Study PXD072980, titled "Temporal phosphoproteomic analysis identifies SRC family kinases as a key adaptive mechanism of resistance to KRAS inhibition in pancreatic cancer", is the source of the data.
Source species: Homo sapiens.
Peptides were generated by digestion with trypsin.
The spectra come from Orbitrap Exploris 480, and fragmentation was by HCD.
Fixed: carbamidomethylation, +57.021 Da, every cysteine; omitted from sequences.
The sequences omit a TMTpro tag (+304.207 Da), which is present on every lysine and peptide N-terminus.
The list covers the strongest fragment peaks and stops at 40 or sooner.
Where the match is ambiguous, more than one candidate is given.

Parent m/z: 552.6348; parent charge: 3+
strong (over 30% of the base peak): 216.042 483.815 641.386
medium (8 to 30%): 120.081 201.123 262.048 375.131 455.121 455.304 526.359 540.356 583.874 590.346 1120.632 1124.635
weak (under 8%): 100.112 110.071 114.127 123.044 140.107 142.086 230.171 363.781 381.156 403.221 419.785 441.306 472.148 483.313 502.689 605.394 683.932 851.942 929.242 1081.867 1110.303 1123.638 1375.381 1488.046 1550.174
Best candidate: KTAGLSDLY(+79.97)
Confidence in the match: very high, 99%
Mods: phosphorylation on Y9; Formula: C59[13C]14H121N12[15N]4O24P; Theoretical neutral mass: 1654.8828 Da; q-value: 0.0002; Source protein: Tumor susceptibility gene 101 protein (TSG101, Q99816); Organism: Homo sapiens; Observed mass: 1654.883 Da; Order not fixed by the main ion series: K1-T2
Interpreted peaks: b7 2+ (641.39); b4 2+ (483.82); imm. Y(ph) (216.04); y2 (375.13); b5 2+ (540.36); y1 (262.05); b3 2+ (455.30); b6 2+ (583.87); int. LS (201.12); b2 2+ (419.79); y3-H2O (472.15)